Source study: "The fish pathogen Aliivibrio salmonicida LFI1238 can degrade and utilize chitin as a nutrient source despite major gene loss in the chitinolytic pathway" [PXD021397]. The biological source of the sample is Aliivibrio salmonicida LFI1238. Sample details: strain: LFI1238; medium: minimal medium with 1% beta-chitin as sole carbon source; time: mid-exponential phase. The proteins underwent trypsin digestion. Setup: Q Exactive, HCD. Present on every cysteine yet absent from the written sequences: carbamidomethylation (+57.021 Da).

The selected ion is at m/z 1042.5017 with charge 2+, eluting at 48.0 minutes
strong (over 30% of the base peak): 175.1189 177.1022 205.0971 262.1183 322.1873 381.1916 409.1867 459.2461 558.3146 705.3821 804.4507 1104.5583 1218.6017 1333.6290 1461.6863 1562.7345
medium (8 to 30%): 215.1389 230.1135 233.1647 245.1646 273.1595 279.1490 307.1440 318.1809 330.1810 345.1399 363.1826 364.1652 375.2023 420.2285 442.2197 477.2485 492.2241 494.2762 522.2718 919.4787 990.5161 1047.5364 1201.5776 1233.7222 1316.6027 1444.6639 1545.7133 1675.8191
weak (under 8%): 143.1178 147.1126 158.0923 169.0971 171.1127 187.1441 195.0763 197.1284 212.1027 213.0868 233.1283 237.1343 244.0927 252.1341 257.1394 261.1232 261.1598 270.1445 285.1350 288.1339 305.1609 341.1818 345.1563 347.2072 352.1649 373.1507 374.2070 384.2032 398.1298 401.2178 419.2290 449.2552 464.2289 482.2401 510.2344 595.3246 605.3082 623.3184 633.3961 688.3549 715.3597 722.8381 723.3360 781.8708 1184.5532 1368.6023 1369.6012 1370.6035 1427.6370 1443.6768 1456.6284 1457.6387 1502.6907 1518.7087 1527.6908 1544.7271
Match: GFGFITQDNGGADVFVHFR
Match confidence: 99%
PTMs: none; Chemical formula: C96H134N26O27; Precursor error: -1.1 ppm; Bonds covered: 17 of 18; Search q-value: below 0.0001; Order taken from the database: G1-F2
Annotated peaks: 158.0923 is y1-NH3; 175.1189 is y1; 177.1022 is a2; 187.1441 is IT-CO internal; 197.1284 is IT-H2O internal; 205.0971 is b2; 212.1027 is TQ-H2O internal; 215.1389 is IT internal; 230.1135 is TQ internal; 233.1647 is FI-CO internal; 237.1343 is VH internal; 244.0927 is QD internal; 257.1394 is HF-CO internal; 261.1598 is FI internal; 262.1183 is b3; 285.1350 is HF internal; 305.1609 is y2-NH3; 318.1809 is GFI internal; 322.1873 is y2; 345.1399 is TQD internal; 352.1649 is FGF internal; 381.1916 is a4; 384.2032 is FVH internal; 409.1867 is b4; 419.2290 is GFIT internal; 442.2197 is y3-NH3; 459.2461 is y3; 494.2762 is a5; 522.2718 is b5; 558.3146 is y4; 595.3246 is a6; 605.3082 is b6-H2O; 623.3184 is b6; 688.3549 is y5-NH3; 705.3821 is y5; 722.8381 is y13-NH3^2; 723.3360 is y13-NH3^2 iso1; 781.8708 is y14^2; 804.4507 is y6; 919.4787 is y7; 990.5161 is y8; 1047.5364 is y9; 1104.5583 is y10; 1201.5776 is y11-NH3; 1218.6017 is y11; 1316.6027 is y12-NH3; 1333.6290 is y12; 1443.6768 is y13-H2O; 1444.6639 is y13-NH3; 1461.6863 is y13; 1544.7271 is y14-H2O; 1545.7133 is y14-NH3; 1562.7345 is y14; 1675.8191 is y15